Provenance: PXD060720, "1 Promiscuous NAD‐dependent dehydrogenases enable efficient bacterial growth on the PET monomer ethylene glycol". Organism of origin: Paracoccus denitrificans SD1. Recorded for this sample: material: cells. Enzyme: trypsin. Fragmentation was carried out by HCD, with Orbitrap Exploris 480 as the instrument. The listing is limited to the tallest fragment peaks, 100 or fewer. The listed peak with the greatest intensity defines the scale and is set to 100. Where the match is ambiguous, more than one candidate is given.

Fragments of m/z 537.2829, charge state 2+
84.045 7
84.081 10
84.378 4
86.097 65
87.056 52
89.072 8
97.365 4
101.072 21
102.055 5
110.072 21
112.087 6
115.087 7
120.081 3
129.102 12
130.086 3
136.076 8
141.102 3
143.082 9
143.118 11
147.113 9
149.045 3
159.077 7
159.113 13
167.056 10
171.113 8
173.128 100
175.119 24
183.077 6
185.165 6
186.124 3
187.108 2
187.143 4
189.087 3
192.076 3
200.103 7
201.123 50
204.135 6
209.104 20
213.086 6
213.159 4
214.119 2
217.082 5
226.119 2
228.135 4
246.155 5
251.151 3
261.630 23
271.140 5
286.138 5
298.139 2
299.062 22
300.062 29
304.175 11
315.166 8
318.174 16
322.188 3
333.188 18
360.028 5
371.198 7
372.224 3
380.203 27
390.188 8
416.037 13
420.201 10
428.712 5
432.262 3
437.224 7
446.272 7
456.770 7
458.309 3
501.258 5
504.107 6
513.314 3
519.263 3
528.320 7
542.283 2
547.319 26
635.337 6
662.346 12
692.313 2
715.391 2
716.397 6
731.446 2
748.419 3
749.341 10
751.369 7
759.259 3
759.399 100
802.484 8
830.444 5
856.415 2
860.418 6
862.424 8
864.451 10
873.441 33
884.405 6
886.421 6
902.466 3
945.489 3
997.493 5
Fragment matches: y_1 +R at 175.12, y_2 +A at 246.16, y_3 +S at 333.19, y_4 +I at 446.27, y_5 +T at 547.32, y_6 +D at 662.35, y_7 +P at 759.40, y_7²⁺ at 380.20, y_8 +N at 873.44, y_8²⁺ at 437.22, b_2 +SL at 201.12, b_3 +N at 315.17, y_7-H2O²⁺ at 371.20, y_8-NH3 at 856.42, y_8-NH3²⁺ at 428.71, b_3-NH3 at 298.14, a_2 at 173.13, int. SA at 159.08, int. DT-CO at 189.09, int. PD at 213.09, int. DT at 217.08, int. LN at 228.14, L/I immonium at 86.10, N immonium at 87.06, R-NH3 immonium at 112.09
Best match: SLNPDTISAR
How sure: confident, 99%
Mods: none
Molecular formula: C44H76N14O17
Explained intensity: 52%
Bonds covered: 8 of 9
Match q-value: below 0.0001
Order not shown by the fragments: S1-L2